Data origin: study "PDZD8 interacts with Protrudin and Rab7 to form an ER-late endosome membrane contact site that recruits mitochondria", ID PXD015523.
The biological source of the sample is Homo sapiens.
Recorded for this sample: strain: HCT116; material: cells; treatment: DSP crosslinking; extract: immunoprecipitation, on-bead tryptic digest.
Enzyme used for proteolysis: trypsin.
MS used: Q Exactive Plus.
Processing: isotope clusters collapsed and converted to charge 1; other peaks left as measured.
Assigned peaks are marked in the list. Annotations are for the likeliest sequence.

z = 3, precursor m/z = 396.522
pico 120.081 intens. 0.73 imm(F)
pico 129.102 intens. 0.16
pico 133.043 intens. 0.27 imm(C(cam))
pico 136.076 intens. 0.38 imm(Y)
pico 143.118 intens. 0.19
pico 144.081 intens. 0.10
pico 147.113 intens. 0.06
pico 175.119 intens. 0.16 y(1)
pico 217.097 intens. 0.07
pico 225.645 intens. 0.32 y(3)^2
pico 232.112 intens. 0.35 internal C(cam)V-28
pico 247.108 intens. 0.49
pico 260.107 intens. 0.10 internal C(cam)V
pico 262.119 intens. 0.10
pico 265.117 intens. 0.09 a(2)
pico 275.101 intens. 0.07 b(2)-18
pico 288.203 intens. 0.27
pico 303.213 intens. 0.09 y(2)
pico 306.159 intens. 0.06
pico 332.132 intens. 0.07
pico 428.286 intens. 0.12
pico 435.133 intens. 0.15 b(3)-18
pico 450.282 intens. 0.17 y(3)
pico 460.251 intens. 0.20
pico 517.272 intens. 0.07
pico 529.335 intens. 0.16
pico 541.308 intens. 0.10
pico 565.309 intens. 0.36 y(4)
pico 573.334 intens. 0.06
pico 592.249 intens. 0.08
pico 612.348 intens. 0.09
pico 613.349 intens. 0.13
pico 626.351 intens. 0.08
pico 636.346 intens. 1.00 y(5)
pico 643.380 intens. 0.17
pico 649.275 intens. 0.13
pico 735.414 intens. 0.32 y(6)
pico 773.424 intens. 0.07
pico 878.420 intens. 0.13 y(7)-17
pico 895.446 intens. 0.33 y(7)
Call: EYC(cam)VADFKR 0.99
PTMs: carbamidomethylation on C3
Share of listed intensity explained: 62%
Bond coverage: 7 of 8
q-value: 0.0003
Precursor neutral mass: 1186.544 Da